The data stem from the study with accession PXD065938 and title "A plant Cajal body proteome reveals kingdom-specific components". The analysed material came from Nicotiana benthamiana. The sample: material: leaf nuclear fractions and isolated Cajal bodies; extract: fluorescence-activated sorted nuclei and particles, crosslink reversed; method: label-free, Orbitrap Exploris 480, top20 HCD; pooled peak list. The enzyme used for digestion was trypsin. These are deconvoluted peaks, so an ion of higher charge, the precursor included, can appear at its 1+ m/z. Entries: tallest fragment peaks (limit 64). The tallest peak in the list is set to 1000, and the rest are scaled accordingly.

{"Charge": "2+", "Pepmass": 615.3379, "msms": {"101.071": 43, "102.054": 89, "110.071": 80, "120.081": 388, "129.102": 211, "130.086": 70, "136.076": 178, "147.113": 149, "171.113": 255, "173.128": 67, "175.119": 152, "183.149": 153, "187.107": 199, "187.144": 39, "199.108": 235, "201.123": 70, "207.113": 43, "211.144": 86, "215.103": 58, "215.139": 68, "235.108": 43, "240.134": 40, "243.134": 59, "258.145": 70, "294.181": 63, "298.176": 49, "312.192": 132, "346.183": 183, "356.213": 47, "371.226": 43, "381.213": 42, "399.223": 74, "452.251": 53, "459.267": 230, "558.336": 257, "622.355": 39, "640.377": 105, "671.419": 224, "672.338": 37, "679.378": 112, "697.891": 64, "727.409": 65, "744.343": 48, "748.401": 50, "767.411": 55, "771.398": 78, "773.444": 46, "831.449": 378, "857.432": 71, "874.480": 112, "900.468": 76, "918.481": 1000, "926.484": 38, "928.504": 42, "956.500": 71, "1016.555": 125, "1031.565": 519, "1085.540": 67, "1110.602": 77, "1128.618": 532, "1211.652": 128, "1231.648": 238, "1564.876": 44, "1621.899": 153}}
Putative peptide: TPLSC[+57.0215]LVIGNR
How sure: 99%
PTMs: carbamidomethylation on C5
Chemical formula: C52H92N16O16S
Precursor error: +1.2 ppm
Matched intensity: 57%
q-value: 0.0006
Fragment assignments: 171.11 (a2), 173.13 (int(LS-CO)), 175.12 (y1), 183.15 (int(PL-CO)), 199.11 (b2), 201.12 (int(LS)), 211.14 (int(PL)), 294.18 (b3-H2O), 298.18 (int(PLS)), 312.19 (b3), 346.18 (y3), 371.23 (a4), 381.21 (b4-H2O), 399.22 (b4), 459.27 (y4), 558.34 (y5), 671.42 (y6), 672.34 (b6), 831.45 (y7), 900.47 (y8-H2O), 918.48 (y8), 1031.57 (y9), 1110.60 (y10-H2O), 1128.62 (y10)